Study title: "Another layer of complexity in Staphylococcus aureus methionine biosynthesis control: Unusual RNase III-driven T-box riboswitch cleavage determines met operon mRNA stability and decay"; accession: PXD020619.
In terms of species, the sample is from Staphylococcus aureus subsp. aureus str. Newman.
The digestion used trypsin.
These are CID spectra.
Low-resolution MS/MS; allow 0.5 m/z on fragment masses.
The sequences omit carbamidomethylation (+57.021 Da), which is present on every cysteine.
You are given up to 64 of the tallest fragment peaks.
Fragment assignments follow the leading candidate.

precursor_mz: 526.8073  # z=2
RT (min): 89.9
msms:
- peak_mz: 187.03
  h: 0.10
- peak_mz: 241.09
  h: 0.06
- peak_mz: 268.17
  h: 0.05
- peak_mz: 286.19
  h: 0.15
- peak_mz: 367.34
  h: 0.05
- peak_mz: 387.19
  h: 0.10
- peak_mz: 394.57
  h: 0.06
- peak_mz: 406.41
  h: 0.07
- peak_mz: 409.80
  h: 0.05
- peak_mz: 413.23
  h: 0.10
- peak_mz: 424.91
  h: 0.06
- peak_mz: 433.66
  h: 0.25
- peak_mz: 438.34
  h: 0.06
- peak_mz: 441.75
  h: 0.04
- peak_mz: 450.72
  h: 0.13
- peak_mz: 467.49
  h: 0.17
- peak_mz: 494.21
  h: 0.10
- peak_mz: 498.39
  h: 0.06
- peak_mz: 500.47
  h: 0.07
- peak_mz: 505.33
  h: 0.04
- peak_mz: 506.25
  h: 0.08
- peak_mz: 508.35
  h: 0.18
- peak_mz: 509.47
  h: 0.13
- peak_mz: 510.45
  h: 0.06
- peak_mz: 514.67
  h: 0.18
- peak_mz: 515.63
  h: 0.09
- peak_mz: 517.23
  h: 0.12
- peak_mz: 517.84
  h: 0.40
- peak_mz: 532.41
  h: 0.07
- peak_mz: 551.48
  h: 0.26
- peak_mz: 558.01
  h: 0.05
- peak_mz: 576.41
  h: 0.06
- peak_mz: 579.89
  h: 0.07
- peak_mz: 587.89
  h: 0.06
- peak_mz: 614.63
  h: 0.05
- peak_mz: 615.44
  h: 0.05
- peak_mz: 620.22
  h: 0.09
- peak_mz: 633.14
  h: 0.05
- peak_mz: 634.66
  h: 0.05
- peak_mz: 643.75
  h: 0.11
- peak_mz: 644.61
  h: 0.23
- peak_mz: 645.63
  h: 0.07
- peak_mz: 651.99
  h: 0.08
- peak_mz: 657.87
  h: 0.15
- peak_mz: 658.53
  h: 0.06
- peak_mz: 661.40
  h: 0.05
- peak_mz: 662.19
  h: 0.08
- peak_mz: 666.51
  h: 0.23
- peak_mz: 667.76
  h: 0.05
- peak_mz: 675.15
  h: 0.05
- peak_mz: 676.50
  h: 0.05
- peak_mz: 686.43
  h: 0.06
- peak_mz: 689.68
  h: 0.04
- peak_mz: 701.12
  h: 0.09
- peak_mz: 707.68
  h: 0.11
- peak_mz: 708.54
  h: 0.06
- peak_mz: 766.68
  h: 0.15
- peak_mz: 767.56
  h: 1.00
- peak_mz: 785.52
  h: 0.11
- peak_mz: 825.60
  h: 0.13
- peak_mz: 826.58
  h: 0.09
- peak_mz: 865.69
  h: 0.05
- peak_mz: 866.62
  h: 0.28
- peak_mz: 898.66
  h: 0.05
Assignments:
- y7, 767.56
- precursor-H2O 2+, 517.84
- y8, 866.62
- y5, 551.48
- y6, 666.51
- b3, 286.19
- b8, 785.52
- b2, 187.03
- b4, 387.19
- y4, 438.34
- b7, 686.43
- y3, 367.34
- b9, 898.66
Putative peptide: DAVTDIAVLK[Label:13C(6)15N(2)]
P(correct): 99%
Also possible: none found
Modified residues: a heavy SILAC label on K10; Elemental formula: C40[13C]6H81N9[15N]2O16; Calculated mass: 1051.6005 Da; Error: -0.4 ppm; Share of listed intensity explained: 39%; Taxon: Staphylococcus aureus; Measured neutral mass: 1051.600 Da